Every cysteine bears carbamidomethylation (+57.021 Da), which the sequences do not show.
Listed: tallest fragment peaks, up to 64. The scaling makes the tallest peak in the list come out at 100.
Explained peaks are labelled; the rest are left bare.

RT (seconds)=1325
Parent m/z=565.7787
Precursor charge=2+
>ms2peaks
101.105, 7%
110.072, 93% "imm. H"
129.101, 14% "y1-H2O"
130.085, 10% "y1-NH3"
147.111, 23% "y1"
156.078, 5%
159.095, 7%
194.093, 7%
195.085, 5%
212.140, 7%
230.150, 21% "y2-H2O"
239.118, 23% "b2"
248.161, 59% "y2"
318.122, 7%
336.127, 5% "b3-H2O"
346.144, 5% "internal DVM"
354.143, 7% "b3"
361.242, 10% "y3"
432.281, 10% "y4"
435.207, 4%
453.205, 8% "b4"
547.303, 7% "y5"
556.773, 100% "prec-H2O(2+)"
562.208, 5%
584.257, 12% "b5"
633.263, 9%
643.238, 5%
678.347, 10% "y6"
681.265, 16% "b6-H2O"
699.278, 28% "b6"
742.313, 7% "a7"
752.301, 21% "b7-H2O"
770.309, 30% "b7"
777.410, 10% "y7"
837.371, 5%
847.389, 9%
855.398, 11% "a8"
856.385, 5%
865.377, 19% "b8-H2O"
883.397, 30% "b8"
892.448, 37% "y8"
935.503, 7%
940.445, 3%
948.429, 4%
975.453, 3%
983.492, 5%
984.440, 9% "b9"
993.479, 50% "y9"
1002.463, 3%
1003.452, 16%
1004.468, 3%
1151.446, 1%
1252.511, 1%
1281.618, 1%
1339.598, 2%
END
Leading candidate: HTDVMDAITK
Match probability: 99%
Alternatives: none
Molecular formula: C47H79N13O17S
Calculated mass: 1129.5438 Da
Intensity explained: 83%
Cleavages seen: 9 of 9
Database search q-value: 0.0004
Neutral mass: 1129.543 Da
Order taken from the database: none

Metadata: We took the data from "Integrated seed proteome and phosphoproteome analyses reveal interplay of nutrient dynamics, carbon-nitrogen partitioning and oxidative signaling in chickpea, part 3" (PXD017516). Origin (species): Cicer arietinum. Phenol extraction with methanolic ammonium acetate precipitation, TFE-based in-solution trypsin digestion, TiO2 phosphopeptide enrichment; LC-MS/MS on TripleTOF 6600. The protease here was trypsin. Spectra from TripleTOF 6600.